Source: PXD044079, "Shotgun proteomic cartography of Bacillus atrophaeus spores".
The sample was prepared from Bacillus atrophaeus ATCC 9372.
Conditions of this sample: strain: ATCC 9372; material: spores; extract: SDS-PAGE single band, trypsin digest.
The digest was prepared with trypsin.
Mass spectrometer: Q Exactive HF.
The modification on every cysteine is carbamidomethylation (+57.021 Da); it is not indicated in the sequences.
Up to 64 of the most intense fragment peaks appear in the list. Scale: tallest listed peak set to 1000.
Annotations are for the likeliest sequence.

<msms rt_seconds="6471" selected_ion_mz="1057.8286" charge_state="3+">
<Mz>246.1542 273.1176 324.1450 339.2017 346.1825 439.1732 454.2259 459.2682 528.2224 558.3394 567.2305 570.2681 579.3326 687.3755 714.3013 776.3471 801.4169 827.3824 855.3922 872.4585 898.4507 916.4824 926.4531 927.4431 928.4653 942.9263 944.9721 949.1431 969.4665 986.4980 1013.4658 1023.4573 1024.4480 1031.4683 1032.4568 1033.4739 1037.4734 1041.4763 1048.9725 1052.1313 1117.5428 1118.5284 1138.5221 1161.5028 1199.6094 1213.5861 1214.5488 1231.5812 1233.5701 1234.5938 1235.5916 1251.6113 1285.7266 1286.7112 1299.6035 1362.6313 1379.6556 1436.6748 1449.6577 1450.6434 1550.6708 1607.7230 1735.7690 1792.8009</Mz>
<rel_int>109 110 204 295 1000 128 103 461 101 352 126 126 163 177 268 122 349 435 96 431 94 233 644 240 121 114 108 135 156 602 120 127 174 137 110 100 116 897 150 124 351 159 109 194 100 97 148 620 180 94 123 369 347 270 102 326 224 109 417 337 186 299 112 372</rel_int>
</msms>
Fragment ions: y3 +GNR 346.18; y4 +I 459.27; y5 +V 558.34; y6 +E 687.38; y7 +N 801.42; y8 +A 872.46; y9 +N 986.50; y10 +M 1117.54; y11 +N 1231.58; y12 +M 1362.63; y13 +S 1449.66; y15 +GT 1607.72; y17 +GA 1735.77; y18 +G 1792.80; b2 +WH 324.15; b3 +D 439.17; b4 +Q 567.23; b5 +F 714.30; b6 +I 827.38; b7 +V 926.45; b8 +D 1041.48; b9 +P 1138.52; b10 +I 1251.61; b11 +Q 1379.66; b12 +G 1436.67; y9-NH3 969.47; y11-H2O 1213.59; y11-NH3 1214.55; b8-H2O 1023.46; b8-NH3 1024.45; b10-NH3 1234.59; a7 898.45; int. PIQ 339.20; int. DPIQ 454.23; int. HDQF 528.22; b10-NH3 M+1 1235.59
Peptide matches:
1. WHDQFIVDPIQGGAGTSMNMNANEVIGNR	0.99
PTMs: none | Formula: C135H207N41O44S2 | Mass error: -0.7 ppm | Matched intensity: 71% | Backbone bonds with an ion: 23 of 28 | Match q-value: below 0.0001 | Species: Bacillus atrophaeus | Observed mass: 3170.464 Da